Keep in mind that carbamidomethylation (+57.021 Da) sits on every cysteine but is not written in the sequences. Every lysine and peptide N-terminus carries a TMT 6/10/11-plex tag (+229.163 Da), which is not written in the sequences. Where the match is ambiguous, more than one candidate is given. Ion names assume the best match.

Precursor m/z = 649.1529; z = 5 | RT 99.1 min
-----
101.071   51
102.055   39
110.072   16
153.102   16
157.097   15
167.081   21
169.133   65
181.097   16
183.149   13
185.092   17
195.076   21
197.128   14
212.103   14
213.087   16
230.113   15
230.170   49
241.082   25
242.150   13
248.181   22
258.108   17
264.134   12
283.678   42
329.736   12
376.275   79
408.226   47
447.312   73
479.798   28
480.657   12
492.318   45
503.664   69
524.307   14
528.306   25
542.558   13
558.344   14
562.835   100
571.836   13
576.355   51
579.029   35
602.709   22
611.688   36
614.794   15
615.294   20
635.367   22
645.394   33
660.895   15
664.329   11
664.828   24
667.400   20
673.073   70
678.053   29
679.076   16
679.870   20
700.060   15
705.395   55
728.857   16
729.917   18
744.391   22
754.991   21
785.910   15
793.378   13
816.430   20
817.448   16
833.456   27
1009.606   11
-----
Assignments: 101.071 [imm(Q)], 102.055 [imm(E)], 230.170 [cleaved tag], 329.736 [b2++], 376.275 [y1+], 408.226 [y5-H2O++], 447.312 [y2+], 480.657 [b7+++], 492.318 [b5++], 558.344 [y3-H2O+], 576.355 [y3+], 611.688 [b10+++], 635.367 [b11+++], 678.053 [b12+++], 705.395 [y4+], 754.991 [b8-H3PO4++], 816.430 [y5-NH3+], 833.456 [y5+]
Hits:
1. AKPLDVKS[+79.9663]PEAQT[+79.9663]PVQEEAK - 99%
Formula: C126[13C]16H239N29[15N]4O47P2
Theoretical neutral mass: 3240.7220 Da
Share of listed intensity explained: 39%
Cleavages seen: 11 of 19
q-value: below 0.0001
Protein: Neurofilament heavy polypeptide (Nefh, P19246)
Taxon: Mus musculus
Order not shown by the fragments: A1-K2, P3-D5, V6-K7, S8-E10, T13-V15

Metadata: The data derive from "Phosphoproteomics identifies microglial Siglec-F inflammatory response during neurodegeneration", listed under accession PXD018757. organism=Mus musculus. Sample details: method: TMT labelled, phosphopeptide enrichment, LC-MS/MS. The proteins were cleaved with trypsin. Tandem mass spectra were obtained by HCD.